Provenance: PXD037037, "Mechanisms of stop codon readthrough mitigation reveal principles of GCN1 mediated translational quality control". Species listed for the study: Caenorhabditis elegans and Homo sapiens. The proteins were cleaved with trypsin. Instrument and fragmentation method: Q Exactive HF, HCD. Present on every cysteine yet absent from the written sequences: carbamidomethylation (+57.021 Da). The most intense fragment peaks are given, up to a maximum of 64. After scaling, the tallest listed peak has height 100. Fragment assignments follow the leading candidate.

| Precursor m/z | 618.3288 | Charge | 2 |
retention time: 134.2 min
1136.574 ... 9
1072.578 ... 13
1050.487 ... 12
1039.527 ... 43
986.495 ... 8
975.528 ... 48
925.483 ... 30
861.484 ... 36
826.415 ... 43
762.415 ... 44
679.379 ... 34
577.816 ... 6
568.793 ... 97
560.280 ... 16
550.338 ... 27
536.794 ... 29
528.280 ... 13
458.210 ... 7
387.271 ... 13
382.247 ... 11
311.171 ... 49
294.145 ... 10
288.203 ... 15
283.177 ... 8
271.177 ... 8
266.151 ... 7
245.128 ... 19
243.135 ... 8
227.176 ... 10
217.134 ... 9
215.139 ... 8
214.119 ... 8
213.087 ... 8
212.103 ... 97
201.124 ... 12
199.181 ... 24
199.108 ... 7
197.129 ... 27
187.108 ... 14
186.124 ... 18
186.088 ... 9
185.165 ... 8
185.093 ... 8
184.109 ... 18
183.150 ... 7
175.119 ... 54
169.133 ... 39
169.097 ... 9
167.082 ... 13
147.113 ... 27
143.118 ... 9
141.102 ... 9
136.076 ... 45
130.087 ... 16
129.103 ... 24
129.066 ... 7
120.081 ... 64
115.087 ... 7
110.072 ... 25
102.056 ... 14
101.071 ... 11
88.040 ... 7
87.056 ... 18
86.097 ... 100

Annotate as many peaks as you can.
y1 +R 175.119
y2 +I 288.203
y3 +V 387.271
y4 +Y 550.338
y5 +E 679.379
y6 +M[Oxidation] 826.415
y7 +V 925.483
y8 +N 1039.527
y9 +P 1136.574
y9++ 568.793
b2 +VP 197.129
b3 +N 311.171
y2-NH3 271.177
y6-CH4SO 762.415
y7-CH4SO 861.484
y8-CH4SO 975.528
y9-CH4SO 1072.578
y9-CH4SO++ 536.794
y9-NH3++ 560.280
b3-NH3 294.145
a2 169.133
a3 283.177
internal PN-CO 184.109
internal NV-CO 186.124
internal PN 212.103
internal NV 214.119
internal PNVM[Oxidation] 458.210
L/I immonium 86.097
N immonium 87.056
E immonium 102.056
Y immonium 136.076

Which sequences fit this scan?
VPNVM[Oxidation]EYVIR (99%)

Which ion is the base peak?
The ion L/I immonium gives the peak at m/z 86.097; it corresponds to the immonium ion of leucine or isoleucine.

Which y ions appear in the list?
y1, y2, y3, y4, y5, y6, y7, y8 and y9.